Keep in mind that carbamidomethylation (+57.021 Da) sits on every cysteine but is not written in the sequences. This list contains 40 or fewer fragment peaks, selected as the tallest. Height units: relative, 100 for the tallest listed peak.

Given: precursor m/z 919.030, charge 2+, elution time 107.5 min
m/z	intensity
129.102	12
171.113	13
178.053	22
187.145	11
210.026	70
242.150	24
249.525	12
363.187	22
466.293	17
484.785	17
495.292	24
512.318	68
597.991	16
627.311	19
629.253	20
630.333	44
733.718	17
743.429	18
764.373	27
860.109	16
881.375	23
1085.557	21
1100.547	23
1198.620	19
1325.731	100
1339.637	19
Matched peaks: 129.10 y1-H2O+; 363.19 y3+; 495.29 b5-NH3+; 512.32 b5+; 743.43 y7+; 1325.73 y13+
Plausible peptides: {"KGVNLPGTIVDLPAVSEK": "about even, 60%", "something unlisted": "about even, 40%"}

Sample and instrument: Organism of origin: Caenorhabditis elegans. Proteins were proteolysed with trypsin. Acquired on Q Exactive.